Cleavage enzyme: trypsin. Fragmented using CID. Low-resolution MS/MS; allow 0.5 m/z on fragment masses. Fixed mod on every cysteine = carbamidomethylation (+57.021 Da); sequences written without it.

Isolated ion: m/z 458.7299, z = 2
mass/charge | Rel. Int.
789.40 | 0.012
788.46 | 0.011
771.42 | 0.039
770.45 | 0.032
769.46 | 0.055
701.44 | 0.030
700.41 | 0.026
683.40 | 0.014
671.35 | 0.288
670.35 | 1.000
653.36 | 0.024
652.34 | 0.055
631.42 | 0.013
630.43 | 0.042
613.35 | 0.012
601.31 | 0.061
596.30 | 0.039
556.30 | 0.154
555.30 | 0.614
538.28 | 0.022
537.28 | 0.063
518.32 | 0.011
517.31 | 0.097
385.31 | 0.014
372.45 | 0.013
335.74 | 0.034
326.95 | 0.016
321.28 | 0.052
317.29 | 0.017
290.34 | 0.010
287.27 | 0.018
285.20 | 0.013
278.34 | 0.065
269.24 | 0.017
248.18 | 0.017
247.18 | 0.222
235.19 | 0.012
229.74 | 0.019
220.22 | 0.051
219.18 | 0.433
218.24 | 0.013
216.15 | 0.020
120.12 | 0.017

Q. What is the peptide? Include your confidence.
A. FVDPHSSK (secure, 99%)

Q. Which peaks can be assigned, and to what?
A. 321.28 y3; 555.30 y5; 278.34 y5^2; 670.35 y6; 335.74 y6^2; 769.46 y7; 247.18 b2; 596.30 b5; 683.40 b6; 537.28 y5-H2O; 652.34 y6-H2O; 219.18 a2; 556.30 y5 13C; 671.35 y6 13C

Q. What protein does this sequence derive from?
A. Microtubule-binding protein (AZI86_18110, A0A150WF19, Bdellovibrio bacteriovorus), residues 492 to 499 (other genes whose proteins hold it: 1).

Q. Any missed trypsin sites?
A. Missed sites: 0.

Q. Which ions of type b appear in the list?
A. b2, b5 and b6.